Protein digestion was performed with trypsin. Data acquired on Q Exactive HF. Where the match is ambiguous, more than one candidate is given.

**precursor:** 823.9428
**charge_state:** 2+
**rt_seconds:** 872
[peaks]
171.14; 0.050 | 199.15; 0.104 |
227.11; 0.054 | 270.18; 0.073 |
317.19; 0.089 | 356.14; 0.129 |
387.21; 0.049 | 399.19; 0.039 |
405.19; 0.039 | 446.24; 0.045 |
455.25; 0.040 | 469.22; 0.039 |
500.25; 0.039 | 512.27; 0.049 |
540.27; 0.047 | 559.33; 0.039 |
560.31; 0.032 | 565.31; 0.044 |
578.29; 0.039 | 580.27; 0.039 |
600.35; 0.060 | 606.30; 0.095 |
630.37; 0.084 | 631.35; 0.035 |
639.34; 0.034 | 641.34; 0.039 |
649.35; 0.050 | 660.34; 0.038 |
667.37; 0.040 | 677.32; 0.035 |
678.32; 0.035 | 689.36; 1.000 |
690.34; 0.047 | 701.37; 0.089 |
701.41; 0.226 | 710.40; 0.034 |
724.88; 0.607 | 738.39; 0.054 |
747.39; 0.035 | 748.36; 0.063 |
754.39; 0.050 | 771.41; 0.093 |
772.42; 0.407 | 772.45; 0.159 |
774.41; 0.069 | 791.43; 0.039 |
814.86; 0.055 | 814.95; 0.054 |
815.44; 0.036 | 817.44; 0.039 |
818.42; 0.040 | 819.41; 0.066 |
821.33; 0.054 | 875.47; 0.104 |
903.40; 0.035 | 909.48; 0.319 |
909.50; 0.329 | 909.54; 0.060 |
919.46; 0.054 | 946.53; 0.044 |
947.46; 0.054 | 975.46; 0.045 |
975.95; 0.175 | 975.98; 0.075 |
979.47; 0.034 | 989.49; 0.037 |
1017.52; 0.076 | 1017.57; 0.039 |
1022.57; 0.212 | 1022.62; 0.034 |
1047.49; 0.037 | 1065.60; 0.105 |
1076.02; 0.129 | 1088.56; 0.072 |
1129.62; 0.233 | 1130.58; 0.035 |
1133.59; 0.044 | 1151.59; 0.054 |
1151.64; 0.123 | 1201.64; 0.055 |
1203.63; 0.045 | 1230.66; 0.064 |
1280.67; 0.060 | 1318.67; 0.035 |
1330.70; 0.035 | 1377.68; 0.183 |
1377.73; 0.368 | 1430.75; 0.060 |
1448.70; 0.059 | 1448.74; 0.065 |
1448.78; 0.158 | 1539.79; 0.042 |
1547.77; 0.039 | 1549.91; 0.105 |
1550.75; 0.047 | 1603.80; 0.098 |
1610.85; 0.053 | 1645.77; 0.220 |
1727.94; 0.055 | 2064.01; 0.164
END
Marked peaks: b(2) (199.15) | b(3) (270.18) | y(3) (317.19) | y(4) (446.24) | y(9)++ (455.25) | y(6) (630.37) | int PEELHA (677.32) | y(13)++ (689.36) | b(14)++ (701.37) | y(7) (701.41) | a(7) (710.40) | y(14)++ (724.88) | b(7) (738.39) | y(8) (772.42) | y(15)++ (774.41) | parent-H2O++ (814.95) | parent-NH3++ (815.44) | b(8) (875.47) | y(9) (909.50) | b(10) (1017.52) | y(10) (1022.57) | b(11) (1088.56) | y(11)-H2O (1133.59) | y(11) (1151.64) | b(12) (1201.64) | y(12) (1280.67) | b(13) (1330.70) | y(13) (1377.73) | y(14)-H2O (1430.75) | y(14) (1448.74)
Proposed sequence: VVAPEELHAAALEAAR, near certain
Chemical formula: C72H119N21O23
Calculated mass: 1645.8788 Da
Share of listed intensity explained: 49%
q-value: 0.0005
Order not shown by the fragments: A15-R16